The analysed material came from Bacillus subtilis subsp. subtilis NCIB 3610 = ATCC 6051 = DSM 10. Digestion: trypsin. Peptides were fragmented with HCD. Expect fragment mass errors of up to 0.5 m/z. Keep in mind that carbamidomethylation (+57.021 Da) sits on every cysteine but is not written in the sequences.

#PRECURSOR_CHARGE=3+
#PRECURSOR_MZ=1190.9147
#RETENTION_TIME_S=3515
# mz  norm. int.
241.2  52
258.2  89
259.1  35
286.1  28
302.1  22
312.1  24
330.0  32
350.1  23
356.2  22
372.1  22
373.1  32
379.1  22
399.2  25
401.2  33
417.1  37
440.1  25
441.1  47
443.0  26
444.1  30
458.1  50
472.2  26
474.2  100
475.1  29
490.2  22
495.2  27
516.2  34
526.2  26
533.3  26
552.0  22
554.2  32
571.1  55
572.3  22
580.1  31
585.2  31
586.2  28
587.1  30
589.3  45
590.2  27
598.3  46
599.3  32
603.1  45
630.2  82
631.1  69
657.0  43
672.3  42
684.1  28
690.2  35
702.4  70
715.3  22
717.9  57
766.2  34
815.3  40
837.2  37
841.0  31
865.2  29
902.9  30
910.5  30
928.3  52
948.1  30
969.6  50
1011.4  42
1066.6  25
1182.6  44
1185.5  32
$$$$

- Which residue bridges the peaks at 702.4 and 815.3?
  Observed 112.9, residue mass 113.1, matched to leucine or isoleucine (L/I).

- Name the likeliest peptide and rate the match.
  WVDDDAYWPGFSSLIHGDLHPPHILIDQNGR [near certain]

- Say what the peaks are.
  - 474.2: y4
- 589.3: y5
- 702.4: y6
- 815.3: y7
- 928.3: y8
- 533.3: y9²⁺
- 1066.6: y19²⁺
- 902.9: y24³⁺
- 286.1: b2
- 401.2: b3
- 516.2: b4
- 865.2: b7
- 526.2: b8²⁺
- 258.2: a2
- 373.1: a3
- 684.1: b6-H2O or y6-H2O
- 475.1: y4 isotope

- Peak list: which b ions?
  b2, b3, b4, b7 and b8.

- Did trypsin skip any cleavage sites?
  No missed cleavages.

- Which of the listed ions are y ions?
  y4, y5, y6, y7, y8, y9, y19 and y24.

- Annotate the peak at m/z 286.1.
  The peak at m/z 286.1 comes from b2, that is, the first 2 residues (WV), charge 1+.